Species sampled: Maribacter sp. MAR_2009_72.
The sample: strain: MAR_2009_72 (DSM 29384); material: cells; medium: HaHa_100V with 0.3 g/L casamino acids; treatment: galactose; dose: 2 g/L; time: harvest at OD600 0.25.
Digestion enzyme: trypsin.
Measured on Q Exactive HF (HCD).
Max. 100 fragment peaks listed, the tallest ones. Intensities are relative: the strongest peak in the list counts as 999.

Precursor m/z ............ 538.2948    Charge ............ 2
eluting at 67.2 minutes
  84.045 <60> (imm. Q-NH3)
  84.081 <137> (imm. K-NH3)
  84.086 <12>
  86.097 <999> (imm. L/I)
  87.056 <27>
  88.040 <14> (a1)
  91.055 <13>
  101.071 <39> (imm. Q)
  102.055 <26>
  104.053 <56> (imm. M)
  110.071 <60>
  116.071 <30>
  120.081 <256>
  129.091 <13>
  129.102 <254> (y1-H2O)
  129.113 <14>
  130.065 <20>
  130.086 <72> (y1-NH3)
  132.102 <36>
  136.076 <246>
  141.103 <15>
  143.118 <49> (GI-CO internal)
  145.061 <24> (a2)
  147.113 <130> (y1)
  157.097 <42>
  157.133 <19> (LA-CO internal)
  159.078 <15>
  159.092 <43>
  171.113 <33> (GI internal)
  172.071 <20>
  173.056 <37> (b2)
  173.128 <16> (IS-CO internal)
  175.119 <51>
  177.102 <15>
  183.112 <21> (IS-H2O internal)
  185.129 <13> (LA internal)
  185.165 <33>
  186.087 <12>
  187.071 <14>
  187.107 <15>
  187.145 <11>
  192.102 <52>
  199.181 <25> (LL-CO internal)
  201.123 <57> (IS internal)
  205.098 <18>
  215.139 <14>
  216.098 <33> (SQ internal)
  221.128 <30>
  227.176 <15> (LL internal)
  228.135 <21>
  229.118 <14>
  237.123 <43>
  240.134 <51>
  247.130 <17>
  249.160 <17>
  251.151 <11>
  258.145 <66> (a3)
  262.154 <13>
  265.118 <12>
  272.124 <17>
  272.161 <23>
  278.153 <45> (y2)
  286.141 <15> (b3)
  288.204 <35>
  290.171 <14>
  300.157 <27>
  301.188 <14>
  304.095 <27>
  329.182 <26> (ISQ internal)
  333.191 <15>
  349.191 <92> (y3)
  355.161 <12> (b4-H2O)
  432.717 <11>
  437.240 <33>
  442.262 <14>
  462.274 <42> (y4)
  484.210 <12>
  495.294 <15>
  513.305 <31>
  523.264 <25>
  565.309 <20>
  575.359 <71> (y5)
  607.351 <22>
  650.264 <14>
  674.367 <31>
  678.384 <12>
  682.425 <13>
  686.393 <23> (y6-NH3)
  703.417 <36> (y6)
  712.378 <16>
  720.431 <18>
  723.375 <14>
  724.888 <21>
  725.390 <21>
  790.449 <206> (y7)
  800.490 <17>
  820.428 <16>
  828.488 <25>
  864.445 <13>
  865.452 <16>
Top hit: N(deam)GISQLLAMK
Probability correct: 98%
Molecular formula: C46H82N12O15S
Monoisotopic mass: 1074.5743 Da
Matched intensity: 58%
Bond coverage: 8 of 9
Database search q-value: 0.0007
Measured neutral mass: 1074.575 Da
Residues the ladder does not order: N1-G2